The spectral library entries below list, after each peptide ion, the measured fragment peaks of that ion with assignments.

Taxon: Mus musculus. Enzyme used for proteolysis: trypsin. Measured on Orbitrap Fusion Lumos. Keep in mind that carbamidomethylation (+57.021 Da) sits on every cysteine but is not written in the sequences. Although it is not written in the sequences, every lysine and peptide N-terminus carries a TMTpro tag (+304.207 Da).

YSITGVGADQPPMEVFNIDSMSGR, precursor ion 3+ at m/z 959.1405
101.0713|13 = imm Q
104.0535|9 = imm M
120.0809|9 = imm F
153.1033|9
157.0979|6 = internal-GV
175.1194|11 = y1
195.1137|7 = internal-PP
201.1058|15 = internal-PM-CO
214.1199|6 = internal-GVG
229.1004|14 = internal-PM
230.1723|10
232.1411|8 = y2
244.0935|27 = internal-DQ
302.1487|6 = y3-NH3
305.2151|11 = intact tag
319.1731|11 = y3
326.1553|11 = internal-PPM
358.1436|29 = internal-PME
376.2215|18
404.7314|29
427.2012|6
440.2871|9 = a1
451.3228|16
455.1979|37 = internal-PPME
457.2138|9 = internal-PMEV
468.2796|31 = b1
491.7809|7
526.2682|9
537.2431|74 = y5
554.2640|13 = y10-H2O^2+
555.3118|52 = b2
640.4042|15 = a3
650.3849|13 = b3-H2O
652.2750|30 = y6
668.3971|51 = b3
725.4304|6
741.8469|9 = y13^2+
751.4369|12 = b4-H2O
765.3544|19 = y7
769.4446|41 = b4
782.4468|6
790.3676|52 = y14^2+
808.4561|15 = b5-H2O
815.3888|7
825.4701|9
826.4648|100 = b5
862.3785|8 = y8-NH3
879.4000|32 = y8
897.5399|19 = a6
899.5176|7
925.5353|48 = b6
970.5510|6
982.5539|23 = b7
1026.4696|62 = y9
1053.5903|9 = b8
1125.5381|39 = y10
1168.6232|29 = b9
1185.6521|8
1236.5709|6 = y11-H2O
1254.5875|27 = y11
1296.6884|17 = b10
1385.6307|16 = y12
1482.6798|53 = y13
1579.7301|30 = y14
P(correct): 0.99

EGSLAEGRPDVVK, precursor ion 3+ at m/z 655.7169
110.0722|32
120.0822|10
136.0768|10
175.1206|16
186.4620|8
187.8370|9
230.1709|43
272.1726|11
278.5514|8
305.2163|32 = intact tag
323.2296|13
388.2927|16
434.2604|13 = b1
451.3222|60 = y1
472.7238|10
538.3408|9
550.3987|17 = y2
552.8046|16 = b8^2+
578.3200|10 = b3
583.3104|17
614.3861|13
649.4584|27 = y3
658.8442|33 = b10^2+
676.3857|10
691.3959|19 = b4
762.4392|15 = b5
765.4807|9
766.4350|12 = y12^2+
861.5414|20 = y5
891.4839|11 = b6
897.0092|15
902.5060|28
905.0122|34
905.5135|100
919.5477|17
949.4747|10
1075.5458|13
1154.6122|20
1155.6101|34
1161.5637|19
1376.7579|10
1581.8622|13
1636.8839|11
1642.8784|15
1652.8949|32
1654.9003|38
1656.9020|28
1657.9294|13
P(correct): 0.99

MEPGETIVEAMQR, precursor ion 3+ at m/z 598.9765
101.0721|20 = imm Q
102.0556|35 = imm E
110.0720|64
120.0819|59
136.0764|53
175.1206|52 = y1
230.1718|28
261.1590|20
284.1265|20 = internal-EPG
305.2153|25 = intact tag
323.2310|20
418.3047|21
436.2575|32 = b1
451.3225|55
505.2579|31 = y4
565.3004|100 = b2
568.4422|16
613.7660|19
634.3010|41 = y5
719.3795|31 = b4
733.3675|71 = y6
931.4501|27 = b6-H2O
949.4536|23
P(correct): 0.99

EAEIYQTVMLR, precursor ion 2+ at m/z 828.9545
101.0719|8 = imm Q
110.0719|9
112.0880|5 = imm R-NH3
120.0811|18
136.0763|29 = imm Y
158.0935|7 = y1-NH3
159.0930|5
175.1195|55 = y1
181.0992|5
201.1252|6
212.1047|8
217.1384|5
230.1715|16
245.1344|5
250.1496|4
271.1775|5 = y2-NH3
285.6718|6
288.2036|5 = y2
292.1312|8
305.2151|8 = intact tag
314.1772|6
371.6968|11
402.2156|5 = y3-NH3
406.2655|5 = a1
429.2097|63
434.2599|12 = b1
435.7386|9
442.2776|8
496.7442|13
505.3032|5 = b2
518.3166|6 = y4
561.2876|5
619.3672|8 = y5
634.3433|27 = b3
747.4226|45 = b4
748.4366|5
764.3903|5
857.4150|19
910.4818|27 = b5
966.4464|4
1020.4839|6
1021.5291|7 = b6-NH3
1023.5728|16 = y8
1038.5514|6 = b6
1108.5270|5
1121.5840|8 = b7-H2O
1139.5846|6 = b7
1152.6106|7 = y9
1205.5908|27
1223.6553|24 = y10
1352.7178|4
1409.7178|8
1427.7416|13
1456.7196|5
1457.7611|8
1478.7410|5
1482.7750|7 = b10
1483.7625|14
1484.7544|19
1495.7539|34
1496.7970|6
1500.7834|54
1501.7881|100
1529.7959|4
P(correct): 0.99